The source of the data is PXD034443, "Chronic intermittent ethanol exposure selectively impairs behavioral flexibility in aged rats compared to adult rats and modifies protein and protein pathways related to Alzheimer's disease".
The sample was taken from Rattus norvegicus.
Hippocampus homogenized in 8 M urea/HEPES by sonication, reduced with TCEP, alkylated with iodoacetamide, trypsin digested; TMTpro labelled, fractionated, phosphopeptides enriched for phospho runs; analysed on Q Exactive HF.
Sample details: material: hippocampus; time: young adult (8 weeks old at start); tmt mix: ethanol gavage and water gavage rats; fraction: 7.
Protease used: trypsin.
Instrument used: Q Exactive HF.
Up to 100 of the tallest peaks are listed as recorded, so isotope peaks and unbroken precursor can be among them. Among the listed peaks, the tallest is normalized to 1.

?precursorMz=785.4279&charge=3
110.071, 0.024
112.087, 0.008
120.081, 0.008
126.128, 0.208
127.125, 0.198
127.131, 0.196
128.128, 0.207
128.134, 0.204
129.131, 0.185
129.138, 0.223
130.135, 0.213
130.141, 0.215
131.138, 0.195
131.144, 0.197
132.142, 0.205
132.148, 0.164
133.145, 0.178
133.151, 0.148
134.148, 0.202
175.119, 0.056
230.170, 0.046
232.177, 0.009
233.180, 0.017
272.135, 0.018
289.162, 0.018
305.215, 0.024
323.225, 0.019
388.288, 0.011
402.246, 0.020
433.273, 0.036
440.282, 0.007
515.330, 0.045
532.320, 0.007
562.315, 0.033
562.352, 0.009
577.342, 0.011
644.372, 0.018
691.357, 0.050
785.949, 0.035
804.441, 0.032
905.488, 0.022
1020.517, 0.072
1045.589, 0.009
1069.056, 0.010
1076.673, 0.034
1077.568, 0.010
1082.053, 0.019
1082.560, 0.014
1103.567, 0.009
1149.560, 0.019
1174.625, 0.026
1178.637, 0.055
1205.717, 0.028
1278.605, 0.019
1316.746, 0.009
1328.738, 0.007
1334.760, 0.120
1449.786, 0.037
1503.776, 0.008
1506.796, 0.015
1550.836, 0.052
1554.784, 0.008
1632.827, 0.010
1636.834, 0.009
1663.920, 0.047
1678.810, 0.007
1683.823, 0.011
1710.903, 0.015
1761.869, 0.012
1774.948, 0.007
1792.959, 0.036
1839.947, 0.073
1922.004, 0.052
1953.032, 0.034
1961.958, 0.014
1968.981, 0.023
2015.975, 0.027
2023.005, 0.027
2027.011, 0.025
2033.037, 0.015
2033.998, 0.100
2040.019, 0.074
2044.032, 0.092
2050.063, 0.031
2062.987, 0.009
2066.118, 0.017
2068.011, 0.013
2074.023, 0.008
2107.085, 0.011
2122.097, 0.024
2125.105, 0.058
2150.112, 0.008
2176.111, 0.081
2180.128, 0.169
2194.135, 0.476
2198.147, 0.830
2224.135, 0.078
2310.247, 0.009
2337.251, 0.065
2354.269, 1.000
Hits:
#1 (tmtpro)-QEELTDEEK(tmtpro)EIINR - 99%
Modifications: a TMTpro tag on the N-terminus and a TMTpro tag on K9
Elemental formula: C88[13C]14H170N22[15N]4O36
Theoretical neutral mass: 2353.2622 Da
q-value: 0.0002
Protein match: Rabphilin-3A (Rph3a, P47709)
Protein's organism: Rattus norvegicus
Measured neutral mass: 2353.262 Da
Order taken from the database: none
Fragment annotation:
| m/z | ion |
|---|---|
| 175.119 | y(1) |
| 289.162 | y(2) |
| 402.246 | y(3) |
| 515.330 | y(4) |
| 644.372 | y(5) |
| 1076.673 | y(6) |
| 1205.717 | y(7) |
| 1334.760 | y(8) |
| 1449.786 | y(9) |
| 1550.836 | y(10) |
| 1663.920 | y(11) |
| 1792.959 | y(12) |
| 1922.004 | y(13) |
| 433.273 | b(1) |
| 562.315 | b(2) |
| 691.357 | b(3) |
| 804.441 | b(4) |
| 905.488 | b(5) |
| 1020.517 | b(6) |
| 1149.560 | b(7) |
| 1278.605 | b(8) |
| 1710.903 | b(9) |
| 1839.947 | b(10) |
| 1953.032 | b(11) |
| 2066.118 | b(12) |
| 272.135 | y(2)-17 |
| 1316.746 | y(8)-18 |
| 1774.948 | y(12)-18 |
| 2354.269 | precursor |
| 112.087 | immonium R-17 |
| 305.215 | tag ion |
| 126.128 | reporter ion |
| 127.125 | reporter ion |
| 127.131 | reporter ion |
| 128.128 | reporter ion |
| 128.134 | reporter ion |
| 129.131 | reporter ion |
| 129.138 | reporter ion |
| 130.135 | reporter ion |
| 130.141 | reporter ion |
| 131.138 | reporter ion |
| 131.144 | reporter ion |
| 132.142 | reporter ion |
| 132.148 | reporter ion |
| 133.145 | reporter ion |
| 133.151 | reporter ion |
| 134.148 | reporter ion |